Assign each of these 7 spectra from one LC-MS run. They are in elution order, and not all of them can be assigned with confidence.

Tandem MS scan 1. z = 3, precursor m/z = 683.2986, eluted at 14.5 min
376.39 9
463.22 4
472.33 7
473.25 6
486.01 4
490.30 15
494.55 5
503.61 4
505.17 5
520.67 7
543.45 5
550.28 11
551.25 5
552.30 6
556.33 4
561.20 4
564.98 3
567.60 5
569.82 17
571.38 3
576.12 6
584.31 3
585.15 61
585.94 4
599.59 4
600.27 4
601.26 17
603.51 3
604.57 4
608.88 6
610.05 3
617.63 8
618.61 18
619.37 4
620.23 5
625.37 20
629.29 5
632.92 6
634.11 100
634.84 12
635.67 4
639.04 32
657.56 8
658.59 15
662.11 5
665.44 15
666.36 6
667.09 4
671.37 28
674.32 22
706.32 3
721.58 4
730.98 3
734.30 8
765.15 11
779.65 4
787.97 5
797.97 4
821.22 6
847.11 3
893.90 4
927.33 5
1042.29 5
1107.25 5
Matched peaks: 376.39 (y1) | 490.30 (y2) | 550.28 (b8++) | 561.20 (y8++) | 585.15 (a3) | 601.26 (y3-H2O) | 608.88 (b10-H3PO4++) | 657.56 (b10++) | 730.98 (b12-H3PO4++) | 734.30 (y4) | 787.97 (b13-H3PO4++) | 927.33 (b6) | 1042.29 (b7)
Rank 1: (+229.16)-DTS(+79.97)ENADGQSDENK(+229.16) [more likely than not]; or (+229.16)-DT(+79.97)SENADGQSDENK(+229.16) [less likely]
Too few site-determining ions to place the modification firmly.

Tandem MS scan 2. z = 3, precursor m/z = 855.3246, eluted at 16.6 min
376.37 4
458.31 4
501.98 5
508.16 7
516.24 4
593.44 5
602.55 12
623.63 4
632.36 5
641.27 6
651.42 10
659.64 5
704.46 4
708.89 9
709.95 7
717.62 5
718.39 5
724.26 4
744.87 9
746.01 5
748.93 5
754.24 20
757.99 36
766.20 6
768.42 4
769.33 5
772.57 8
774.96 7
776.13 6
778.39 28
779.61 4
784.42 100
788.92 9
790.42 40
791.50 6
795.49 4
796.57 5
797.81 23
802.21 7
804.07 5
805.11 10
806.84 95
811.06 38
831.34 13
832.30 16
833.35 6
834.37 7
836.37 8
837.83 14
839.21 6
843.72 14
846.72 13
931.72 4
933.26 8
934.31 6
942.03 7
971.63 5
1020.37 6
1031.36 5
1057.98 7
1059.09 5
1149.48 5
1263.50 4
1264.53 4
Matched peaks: 458.31 (b2) | 508.16 (y4) | 516.24 (y9-H3PO4++) | 602.55 (y11-H3PO4++ or b4) | 632.36 (b10++) | 651.42 (y11++) | 659.64 (y12-H3PO4++) | 708.89 (y12++) | 718.39 (b12++) | 744.87 (b13-H2O++) | 754.24 (b13++) | 797.81 (b14++) | 804.07 (y6) | 832.30 (b6) | 833.35 (b6 M+1) | 933.26 (b7) | 934.31 (b7 M+1) | 1020.37 (b8) | 1031.36 (y9-H3PO4) | 1263.50 (b10)
Rank 1: (+229.16)-EVGSTETSQDGDASS(+79.97)S(+79.97)EGEM(+15.99)R [about even]; or (+229.16)-EVGSTETSQDGDAS(+79.97)S(+79.97)SEGEM(+15.99)R [less likely]; or (+229.16)-EVGSTETSQDGDAS(+79.97)SS(+79.97)EGEM(+15.99)R [less likely]
Too few site-determining ions to place the modification firmly.

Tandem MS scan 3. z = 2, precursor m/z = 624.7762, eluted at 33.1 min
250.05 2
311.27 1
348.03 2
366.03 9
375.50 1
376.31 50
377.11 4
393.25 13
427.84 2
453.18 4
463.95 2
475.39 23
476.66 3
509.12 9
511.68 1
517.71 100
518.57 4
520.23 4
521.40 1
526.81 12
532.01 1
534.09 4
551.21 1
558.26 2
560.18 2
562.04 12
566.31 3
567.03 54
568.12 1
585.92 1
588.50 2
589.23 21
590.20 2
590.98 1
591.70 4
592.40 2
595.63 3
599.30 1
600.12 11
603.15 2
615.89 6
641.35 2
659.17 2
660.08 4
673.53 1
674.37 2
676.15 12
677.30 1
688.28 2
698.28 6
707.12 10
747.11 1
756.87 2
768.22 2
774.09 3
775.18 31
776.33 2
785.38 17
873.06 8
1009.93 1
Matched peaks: 366.03 (b3-H3PO4) | 376.31 (y1) | 377.11 (y1 M+1) | 393.25 (y5++) | 475.39 (y2) | 476.66 (y6++) | 560.18 (y7++) | 562.04 (b5-H3PO4) | 589.23 (y3) | 590.20 (y3 M+1) | 615.89 (precursor-H2O++) | 660.08 (b5) | 676.15 (b6-H3PO4) | 677.30 (b6-H3PO4 M+1) | 774.09 (b6) | 775.18 (b7-H3PO4) | 776.33 (b7-H3PO4 M+1) | 785.38 (y5) | 873.06 (b7)
Rank 1: (+42.01)-SS(+79.97)S(+79.97)PVNVK(+229.16) [about even]; or (+42.01)-S(+79.97)SS(+79.97)PVNVK(+229.16) [about even]
Too few site-determining ions to place the modification firmly.

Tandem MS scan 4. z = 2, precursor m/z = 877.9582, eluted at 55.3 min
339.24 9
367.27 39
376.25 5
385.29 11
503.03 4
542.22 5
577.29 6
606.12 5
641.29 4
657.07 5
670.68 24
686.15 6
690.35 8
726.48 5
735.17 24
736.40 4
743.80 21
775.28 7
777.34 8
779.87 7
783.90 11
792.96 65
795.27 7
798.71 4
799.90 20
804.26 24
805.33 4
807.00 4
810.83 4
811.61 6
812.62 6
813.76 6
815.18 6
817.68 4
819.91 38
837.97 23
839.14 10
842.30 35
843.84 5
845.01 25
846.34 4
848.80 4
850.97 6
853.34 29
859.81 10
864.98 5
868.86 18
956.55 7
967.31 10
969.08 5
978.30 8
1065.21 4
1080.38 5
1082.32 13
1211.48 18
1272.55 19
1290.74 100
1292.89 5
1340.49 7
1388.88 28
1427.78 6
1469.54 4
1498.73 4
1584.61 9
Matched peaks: 339.24 (a1) | 367.27 (b1) | 385.29 (y3) | 577.29 (b3) | 690.35 (b4) | 846.34 (b6-H2O) | 868.86 (precursor-H2O++) | 967.31 (y10-H3PO4) | 978.30 (y9) | 1272.55 (b11-H3PO4) | 1290.74 (y13-H3PO4) | 1388.88 (y13)
Rank 1: (+229.16)-HPLLSSGGPQS(+79.97)PLR [highly likely]; or (+229.16)-HPLLSS(+79.97)GGPQSPLR [less likely]
Too few site-determining ions to place the modification firmly.

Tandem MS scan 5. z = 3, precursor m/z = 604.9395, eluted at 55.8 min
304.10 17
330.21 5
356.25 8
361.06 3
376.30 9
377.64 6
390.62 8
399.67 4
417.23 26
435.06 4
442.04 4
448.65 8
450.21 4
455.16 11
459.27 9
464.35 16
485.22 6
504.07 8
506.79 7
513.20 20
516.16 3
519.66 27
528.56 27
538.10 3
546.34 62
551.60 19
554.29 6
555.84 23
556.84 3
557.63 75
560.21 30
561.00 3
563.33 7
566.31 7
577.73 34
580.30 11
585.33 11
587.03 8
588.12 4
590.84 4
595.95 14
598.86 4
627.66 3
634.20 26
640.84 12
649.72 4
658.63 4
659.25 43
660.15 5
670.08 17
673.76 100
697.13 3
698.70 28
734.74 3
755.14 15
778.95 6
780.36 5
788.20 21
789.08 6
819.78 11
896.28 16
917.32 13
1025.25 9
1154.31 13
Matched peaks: 304.10 (y2) | 330.21 (y5++) | 399.67 (b6-H3PO4++) | 417.23 (y3) | 448.65 (b6++) | 459.27 (y7++) | 464.35 (b7-H3PO4++) | 485.22 (b3-H2O) | 504.07 (b7-H2O++) | 513.20 (b7++) | 528.56 (b8-H3PO4++) | 546.34 (y4) | 577.73 (b8++) | 585.33 (b9-H3PO4++) | 634.20 (b9++) | 649.72 (b10-H3PO4++) | 659.25 (y5) | 660.15 (y5 M+1) | 670.08 (b4) | 698.70 (b10++) | 734.74 (y12++) | 755.14 (b11++) | 788.20 (y6) | 789.08 (y6 M+1) | 819.78 (b12++) | 896.28 (b6) | 917.32 (y7) | 1025.25 (b7) | 1154.31 (b8)
Rank 1: (+229.16)-DGTS(+79.97)PEEEIEIER [more likely than not]; or (+229.16)-DGT(+79.97)SPEEEIEIER [less likely]
Too few site-determining ions to place the modification firmly.

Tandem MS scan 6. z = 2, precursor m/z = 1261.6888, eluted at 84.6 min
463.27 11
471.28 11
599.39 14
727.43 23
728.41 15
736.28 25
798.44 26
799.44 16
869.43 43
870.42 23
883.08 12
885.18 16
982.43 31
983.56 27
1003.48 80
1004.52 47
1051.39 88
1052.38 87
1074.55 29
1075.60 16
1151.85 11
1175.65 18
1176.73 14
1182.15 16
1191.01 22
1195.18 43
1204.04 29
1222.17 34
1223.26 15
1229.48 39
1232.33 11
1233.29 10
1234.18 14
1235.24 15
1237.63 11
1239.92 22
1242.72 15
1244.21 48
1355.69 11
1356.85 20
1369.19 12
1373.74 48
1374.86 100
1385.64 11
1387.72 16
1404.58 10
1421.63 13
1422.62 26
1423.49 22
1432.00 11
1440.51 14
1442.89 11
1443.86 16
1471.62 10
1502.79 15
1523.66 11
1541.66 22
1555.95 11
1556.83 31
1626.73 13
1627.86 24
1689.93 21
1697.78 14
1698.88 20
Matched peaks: 463.27 (y2) | 471.28 (b2) | 599.39 (b3) | 727.43 (b4) | 736.28 (y5) | 798.44 (b5) | 799.44 (b5 M+1) | 869.43 (b6) | 870.42 (b6 M+1) | 982.43 (b7) | 1003.48 (y8) | 1004.52 (y8 M+1) | 1051.39 (b8-H3PO4) | 1074.55 (y9) | 1075.60 (y9 M+1) | 1175.65 (y10) | 1176.73 (y10 M+1) | 1229.48 (b9-NH3) | 1355.69 (y12-H2O) | 1373.74 (y12) | 1421.63 (b12-H3PO4) | 1523.66 (y13-NH3) | 1555.95 (y14-H3PO4)
Rank 1: (+229.16)-LQQQAALS(+79.97)PTTAPAVSSVSK(+229.16) [almost certain]

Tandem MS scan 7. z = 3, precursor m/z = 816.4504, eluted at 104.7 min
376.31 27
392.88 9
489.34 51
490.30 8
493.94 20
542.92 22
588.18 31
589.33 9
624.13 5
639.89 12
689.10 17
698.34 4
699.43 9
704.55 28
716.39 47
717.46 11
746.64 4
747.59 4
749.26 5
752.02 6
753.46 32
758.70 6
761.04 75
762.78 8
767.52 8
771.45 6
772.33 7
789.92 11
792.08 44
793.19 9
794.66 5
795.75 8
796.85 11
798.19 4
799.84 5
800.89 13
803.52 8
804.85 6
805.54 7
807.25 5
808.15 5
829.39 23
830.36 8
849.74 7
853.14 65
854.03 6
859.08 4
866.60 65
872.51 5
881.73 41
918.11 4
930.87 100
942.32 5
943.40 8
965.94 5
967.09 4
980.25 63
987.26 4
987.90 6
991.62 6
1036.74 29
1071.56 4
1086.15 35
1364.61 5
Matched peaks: 376.31 (y1) | 392.88 (b3-H3PO4++) | 489.34 (y2) | 490.30 (y2 M+1) | 493.94 (b5-H3PO4++) | 542.92 (b5++) | 588.18 (y3) | 589.33 (y3 M+1) | 639.89 (b7-H3PO4++) | 689.10 (b7++) | 699.43 (y4-NH3) | 704.55 (b8-H3PO4++) | 716.39 (y4) | 717.46 (y4 M+1) | 753.46 (b8++) | 761.04 (b9-H3PO4++) | 800.89 (b9-H2O++) | 829.39 (y5) | 830.36 (y5 M+1) | 866.60 (b10++) | 881.73 (b11-H3PO4++) | 980.25 (b12++) | 1036.74 (b13++) | 1071.56 (y7)
Rank 1: (+229.16)-K(+229.16)QS(+79.97)SDYEELIQVLK(+229.16) [more likely than not]; or (+229.16)-K(+229.16)QSS(+79.97)DYEELIQVLK(+229.16) [less likely]
Too few site-determining ions to place the modification firmly.

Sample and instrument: Taxon: Homo sapiens. The sample: strain: HEK293T; material: cells; extract: phosphopeptide enrichment (Fe-NTA); fraction: 1. The proteins were cleaved with trypsin. Precursors were fragmented using CID; instrument: Orbitrap Fusion Lumos. Fragments were measured at unit resolution, so match them within 0.5 m/z.